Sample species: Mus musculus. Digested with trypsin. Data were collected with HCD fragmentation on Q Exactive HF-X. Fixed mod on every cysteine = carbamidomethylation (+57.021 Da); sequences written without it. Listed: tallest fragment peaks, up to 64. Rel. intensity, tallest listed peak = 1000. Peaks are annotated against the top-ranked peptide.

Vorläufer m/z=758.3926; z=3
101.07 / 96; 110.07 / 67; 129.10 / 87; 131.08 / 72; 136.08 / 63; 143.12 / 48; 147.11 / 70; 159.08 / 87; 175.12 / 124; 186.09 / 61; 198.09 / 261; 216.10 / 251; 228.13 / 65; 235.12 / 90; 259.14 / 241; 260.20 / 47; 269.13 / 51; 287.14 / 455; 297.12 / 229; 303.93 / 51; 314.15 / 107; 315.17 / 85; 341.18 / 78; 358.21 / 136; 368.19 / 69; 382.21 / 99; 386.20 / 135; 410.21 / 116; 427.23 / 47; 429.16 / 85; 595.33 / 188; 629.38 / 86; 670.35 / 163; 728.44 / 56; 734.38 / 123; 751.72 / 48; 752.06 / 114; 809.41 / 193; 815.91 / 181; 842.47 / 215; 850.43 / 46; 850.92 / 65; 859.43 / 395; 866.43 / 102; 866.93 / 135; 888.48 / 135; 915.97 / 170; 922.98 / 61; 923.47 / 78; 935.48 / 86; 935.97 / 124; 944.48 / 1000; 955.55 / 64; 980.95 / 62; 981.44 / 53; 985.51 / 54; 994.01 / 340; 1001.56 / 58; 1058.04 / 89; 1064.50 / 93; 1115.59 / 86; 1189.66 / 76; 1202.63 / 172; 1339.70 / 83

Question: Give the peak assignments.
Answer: 175.12 y1 | 629.38 y5 | 728.44 y6 | 888.48 y7 | 1001.56 y8 | 1115.59 y9 | 1202.63 y10 | 1339.70 y11 | 670.35 y11++ | 734.38 y13++ | 815.91 y14++ | 859.43 y15++ | 915.97 y16++ | 944.48 y17++ | 994.01 y18++ | 1058.04 y20++ | 159.08 b2 | 216.10 b3 | 287.14 b4 | 386.20 b5 | 850.43 y15-H2O++ | 850.92 y15-NH3++ | 935.48 y17-H2O++ | 935.97 y17-NH3++ | 985.51 y18-NH3++ | 198.09 b3-H2O | 269.13 b4-H2O | 368.19 b5-H2O | 131.08 a2 | 259.14 a4 | 358.21 a5 | 228.13 int(NL) | 315.17 int(SNL) | 101.07 immonium Q | 110.07 immonium H | 136.08 immonium Y

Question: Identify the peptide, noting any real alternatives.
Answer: ASGAVGLSYGAHSNLCVNQIVR (90%)

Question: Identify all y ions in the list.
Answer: y1, y5, y6, y7, y8, y9, y10, y11, y13, y14, y15, y16, y17, y18 and y20.

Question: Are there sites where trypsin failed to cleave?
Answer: There are none.

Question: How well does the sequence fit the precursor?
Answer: The calculated m/z comes out at 758.3867, for an error of +7.8 ppm.

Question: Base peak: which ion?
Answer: The peak at m/z 944.48 is the ion y17++, which here means the last 17 residues (GLSYGAHSNLCVNQIVR), charge 2+.